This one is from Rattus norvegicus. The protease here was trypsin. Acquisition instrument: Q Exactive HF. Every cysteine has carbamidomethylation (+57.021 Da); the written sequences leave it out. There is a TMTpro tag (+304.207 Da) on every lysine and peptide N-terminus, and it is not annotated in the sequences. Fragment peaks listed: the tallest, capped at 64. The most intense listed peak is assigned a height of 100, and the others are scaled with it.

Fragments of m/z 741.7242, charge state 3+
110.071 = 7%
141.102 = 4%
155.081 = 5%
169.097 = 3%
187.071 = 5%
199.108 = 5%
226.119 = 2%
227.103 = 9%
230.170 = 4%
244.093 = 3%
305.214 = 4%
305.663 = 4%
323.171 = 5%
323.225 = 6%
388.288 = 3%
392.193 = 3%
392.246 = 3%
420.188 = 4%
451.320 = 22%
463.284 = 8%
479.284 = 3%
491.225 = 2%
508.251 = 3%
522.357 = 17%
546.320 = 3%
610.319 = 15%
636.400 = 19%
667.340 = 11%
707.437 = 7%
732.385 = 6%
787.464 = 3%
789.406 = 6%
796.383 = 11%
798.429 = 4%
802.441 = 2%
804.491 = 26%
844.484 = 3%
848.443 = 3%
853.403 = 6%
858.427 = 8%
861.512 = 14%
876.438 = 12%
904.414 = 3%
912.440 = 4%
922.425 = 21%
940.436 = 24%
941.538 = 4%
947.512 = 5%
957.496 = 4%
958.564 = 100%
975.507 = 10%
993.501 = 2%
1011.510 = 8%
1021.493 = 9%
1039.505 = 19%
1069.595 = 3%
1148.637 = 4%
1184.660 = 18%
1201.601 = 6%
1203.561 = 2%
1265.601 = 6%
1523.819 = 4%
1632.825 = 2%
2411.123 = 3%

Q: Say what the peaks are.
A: 451.32 [y1 +K]; 522.36 [y2 +A]; 636.40 [y3 +N]; 707.44 [y4 +A]; 804.49 [y5 +P]; 861.51 [y6 +G]; 958.56 [y7 +P]; 1184.66 [y9 +PE]; 392.25 [b1 +S]; 463.28 [b2 +A]; 610.32 [b3 +M[Oxidation]]; 667.34 [b4 +G]; 796.38 [b5 +E]; 853.40 [b6 +G]; 940.44 [b7 +S]; 1039.51 [b8 +V]; 1265.60 [b10 +PE]; 787.46 [y5-NH3]; 844.48 [y6-NH3]; 941.54 [y7-NH3]; 1069.60 [y8-H2O]; 798.43 [y14-H2O^2+]; 546.32 [b3-CH4SO]; 732.39 [b5-CH4SO]; 789.41 [b6-CH4SO]; 876.44 [b7-CH4SO]; 922.43 [b7-H2O]; 975.51 [b8-CH4SO]; 1021.49 [b8-H2O]; 1201.60 [b10-CH4SO]; 912.44 [a7]; 1011.51 [a8]; 141.10 [int(PA-CO)]; 155.08 [int(PG)]; 169.10 [int(PA)]; 187.07 [int(GE)]; 199.11 [int(PE-CO)]; 226.12 [int(GPA)]; 227.10 [int(PE)]; 244.09 [int(GEG)]; 323.17 [int(PGPA)]; 508.25 [int(PGPANA)]; 305.21 [cleaved tag]

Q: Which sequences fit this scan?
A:
1. SAM[Oxidation]GEGSVPEPGPANAK (confident, 99%)

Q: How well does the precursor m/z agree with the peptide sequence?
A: Theory gives m/z 741.7239; the error is then +0.4 ppm.

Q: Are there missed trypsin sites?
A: No.

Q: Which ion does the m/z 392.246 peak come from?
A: The ion observed at m/z 392.246 is b1. It represents the first residue (S), charge 1+.

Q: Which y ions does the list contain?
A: y1, y2, y3, y4, y5, y6, y7 and y9.